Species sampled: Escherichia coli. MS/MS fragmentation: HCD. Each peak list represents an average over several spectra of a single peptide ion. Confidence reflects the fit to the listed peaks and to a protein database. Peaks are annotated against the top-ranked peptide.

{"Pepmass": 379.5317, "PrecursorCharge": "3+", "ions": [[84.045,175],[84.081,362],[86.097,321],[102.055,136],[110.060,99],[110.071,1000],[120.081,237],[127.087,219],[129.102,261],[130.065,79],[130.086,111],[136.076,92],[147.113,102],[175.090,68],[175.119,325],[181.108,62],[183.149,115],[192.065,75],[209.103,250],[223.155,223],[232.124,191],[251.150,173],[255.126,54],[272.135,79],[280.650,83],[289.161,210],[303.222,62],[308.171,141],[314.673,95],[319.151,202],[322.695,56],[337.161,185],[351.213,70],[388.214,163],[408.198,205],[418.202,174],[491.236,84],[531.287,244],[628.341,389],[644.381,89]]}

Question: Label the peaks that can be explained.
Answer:
m/z 110.07: H immonium
m/z 628.34: y5
m/z 175.12: y1
m/z 86.10: L/I immonium
m/z 209.10: b2
m/z 531.29: y4
m/z 289.16: y2
m/z 408.20: b4
m/z 319.15: b3-H2O
m/z 337.16: b3
m/z 84.05: E-H2O immonium
m/z 418.20: y3
m/z 102.06: E immonium
m/z 314.67: y5++
m/z 491.24: b5-H2O
m/z 272.14: y2-NH3
m/z 181.11: a2
m/z 255.13: b5++

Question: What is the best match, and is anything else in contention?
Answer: HAQATPLENR
Probability: 0.99
Alternatives: nothing close

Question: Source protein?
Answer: Glutamate 5-kinase (proB, P0A7B5), residues 256 to 265.